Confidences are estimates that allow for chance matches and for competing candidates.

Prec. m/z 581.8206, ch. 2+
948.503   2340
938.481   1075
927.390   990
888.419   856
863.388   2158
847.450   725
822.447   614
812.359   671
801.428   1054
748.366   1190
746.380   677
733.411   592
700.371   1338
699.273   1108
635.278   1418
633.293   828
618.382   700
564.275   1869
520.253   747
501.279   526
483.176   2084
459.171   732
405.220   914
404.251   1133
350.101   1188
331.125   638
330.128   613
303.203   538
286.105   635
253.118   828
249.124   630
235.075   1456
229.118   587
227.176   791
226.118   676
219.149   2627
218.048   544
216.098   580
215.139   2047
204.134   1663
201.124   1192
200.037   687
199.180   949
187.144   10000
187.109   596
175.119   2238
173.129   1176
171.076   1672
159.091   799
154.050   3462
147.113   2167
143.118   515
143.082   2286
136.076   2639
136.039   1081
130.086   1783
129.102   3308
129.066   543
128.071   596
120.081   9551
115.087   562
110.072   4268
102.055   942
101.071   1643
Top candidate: TLTNDTLTVGK [almost certain, 99%]
PTMs: none
Formula: C49H87N13O19
Monoisotopic mass: 1161.6241 Da
Mass error: +2.2 ppm
Share of listed intensity explained: 29%
Backbone bonds with an ion: 8 of 10
Species: Drosophila melanogaster
Precursor neutral mass: 1161.627 Da
Order not fixed by the main ion series: T1-L2, T6-L7
What each peak is:
948.503   2340 <y9>
938.481   1075 <unknown>
927.390   990 <unknown>
888.419   856 <unknown>
863.388   2158 <unknown>
847.450   725 <y8>
822.447   614 <unknown>
812.359   671 <unknown>
801.428   1054 <unknown>
748.366   1190 <unknown>
746.380   677 <unknown>
733.411   592 <y7>
700.371   1338 <unknown>
699.273   1108 <unknown>
635.278   1418 <unknown>
633.293   828 <unknown>
618.382   700 <y6>
564.275   1869 <unknown>
520.253   747 <unknown>
501.279   526 <unknown>
483.176   2084 <unknown>
459.171   732 <unknown>
405.220   914 <unknown>
404.251   1133 <y4>
350.101   1188 <unknown>
331.125   638 <int TND>
330.128   613 <unknown>
303.203   538 <y3>
286.105   635 <unknown>
253.118   828 <unknown>
249.124   630 <unknown>
235.075   1456 <unknown>
229.118   587 <unknown>
227.176   791 <unknown>
226.118   676 <unknown>
219.149   2627 <unknown>
218.048   544 <unknown>
216.098   580 <unknown>
215.139   2047 <b2>
204.134   1663 <y2>
201.124   1192 <unknown>
200.037   687 <unknown>
199.180   949 <unknown>
187.144   10000 <a2>
187.109   596 <y2-NH3>
175.119   2238 <unknown>
173.129   1176 <unknown>
171.076   1672 <unknown>
159.091   799 <unknown>
154.050   3462 <unknown>
147.113   2167 <y1>
143.118   515 <unknown>
143.082   2286 <unknown>
136.076   2639 <unknown>
136.039   1081 <unknown>
130.086   1783 <y1-NH3>
129.102   3308 <y1-H2O>
129.066   543 <unknown>
128.071   596 <unknown>
120.081   9551 <unknown>
115.087   562 <unknown>
110.072   4268 <unknown>
102.055   942 <unknown>
101.071   1643 <unknown>

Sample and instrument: The sample under study is from Drosophila melanogaster. Digest: trypsin. The instrument was Q Exactive, and the fragmentation method was HCD.